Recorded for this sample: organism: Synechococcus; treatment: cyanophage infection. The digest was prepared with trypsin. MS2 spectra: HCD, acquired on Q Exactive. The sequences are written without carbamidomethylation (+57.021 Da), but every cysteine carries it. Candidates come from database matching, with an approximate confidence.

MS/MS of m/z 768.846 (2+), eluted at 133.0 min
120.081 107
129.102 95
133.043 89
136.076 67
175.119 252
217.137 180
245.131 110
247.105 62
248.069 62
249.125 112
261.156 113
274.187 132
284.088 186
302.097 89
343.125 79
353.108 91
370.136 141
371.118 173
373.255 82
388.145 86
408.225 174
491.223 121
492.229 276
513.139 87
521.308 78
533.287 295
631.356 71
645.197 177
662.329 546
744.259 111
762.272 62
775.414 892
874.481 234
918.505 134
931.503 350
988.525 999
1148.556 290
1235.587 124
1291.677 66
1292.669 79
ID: EGDSCGGVIECVVR
Estimated probability: 99%
Modifications: only the fixed ones
Chemical formula: C60H101N19O24S2
Monoisotopic mass: 1535.6708 Da
Explained intensity: 69%
Bonds covered: 11 of 13
Precursor neutral mass: 1535.677 Da
Ion assignments:
175.119  y1
274.187  y2
373.255  y3
533.287  y4
662.329  y5
775.414  y6
874.481  y7
931.503  y8
988.525  y9
1148.556  y10
1235.587  y11
302.097  b3
762.272  b8
284.088  b3-H2O
371.118  b4-H2O
645.197  b7-H2O
744.259  b8-H2O
248.069  int. SC
133.043  C(cam) immonium